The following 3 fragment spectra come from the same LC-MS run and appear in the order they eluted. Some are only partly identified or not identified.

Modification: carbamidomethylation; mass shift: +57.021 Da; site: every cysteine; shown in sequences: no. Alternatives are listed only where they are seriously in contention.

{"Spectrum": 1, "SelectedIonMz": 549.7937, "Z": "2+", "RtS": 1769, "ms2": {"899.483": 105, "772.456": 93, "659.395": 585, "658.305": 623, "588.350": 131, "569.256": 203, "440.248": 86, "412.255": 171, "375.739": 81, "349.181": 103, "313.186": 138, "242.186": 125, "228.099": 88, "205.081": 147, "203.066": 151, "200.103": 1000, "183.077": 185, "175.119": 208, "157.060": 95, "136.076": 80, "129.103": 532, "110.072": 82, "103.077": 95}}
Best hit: AQLKPPATSDA
Match probability: 80%
Next best: something unlisted (prob. 20%)
Peak identities: 200.103 (b2) | 658.305 (y7) | 569.256 (internal PPATSD) | 183.077 (b2-NH3) | 203.066 (internal SD) | 205.081 (y2) | 313.186 (b3) | 242.186 (internal LK) | 899.483 (y9)

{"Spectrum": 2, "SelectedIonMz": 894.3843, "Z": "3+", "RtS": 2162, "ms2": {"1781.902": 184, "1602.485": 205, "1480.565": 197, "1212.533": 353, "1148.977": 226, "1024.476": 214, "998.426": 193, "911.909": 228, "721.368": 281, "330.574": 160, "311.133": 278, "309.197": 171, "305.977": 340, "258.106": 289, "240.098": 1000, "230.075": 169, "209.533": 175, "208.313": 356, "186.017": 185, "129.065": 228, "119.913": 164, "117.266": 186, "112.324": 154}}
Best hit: EQAGGDATENFEDVGHSTDAREMSK
Match probability: 60%
Next best: something unlisted (prob. 40%)
Peak identities: 240.098 (b2-H2O) | 1212.533 (y23++) | 258.106 (b2) | 721.368 (y6) | 311.133 (b3-H2O) | 129.065 (internal AG) | 911.909 (y16++) | 1024.476 (y9)

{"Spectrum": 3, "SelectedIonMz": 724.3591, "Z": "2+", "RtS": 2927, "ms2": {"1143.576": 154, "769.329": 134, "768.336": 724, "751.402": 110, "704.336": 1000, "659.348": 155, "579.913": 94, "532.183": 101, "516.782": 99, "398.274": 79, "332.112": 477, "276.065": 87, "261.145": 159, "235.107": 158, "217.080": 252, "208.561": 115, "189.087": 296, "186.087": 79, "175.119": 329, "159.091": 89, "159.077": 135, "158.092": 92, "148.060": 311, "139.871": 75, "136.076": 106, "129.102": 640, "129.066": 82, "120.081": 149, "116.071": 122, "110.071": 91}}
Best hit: no peptide assigned

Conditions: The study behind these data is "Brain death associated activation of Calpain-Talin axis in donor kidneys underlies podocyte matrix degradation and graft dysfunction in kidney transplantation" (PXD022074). The material is from Homo sapiens. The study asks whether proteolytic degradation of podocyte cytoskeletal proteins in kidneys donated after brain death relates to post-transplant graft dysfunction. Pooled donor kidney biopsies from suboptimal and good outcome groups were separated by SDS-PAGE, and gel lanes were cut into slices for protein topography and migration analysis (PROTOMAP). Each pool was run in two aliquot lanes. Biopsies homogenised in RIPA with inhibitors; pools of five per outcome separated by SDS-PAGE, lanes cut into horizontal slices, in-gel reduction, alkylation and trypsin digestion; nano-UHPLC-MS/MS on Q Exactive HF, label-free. Experimental condition: run type: fraction series; material: kidney cortex biopsy, pooled; fraction: gel slice 22. Digest: trypsin. The mass spectrometer was Q Exactive HF.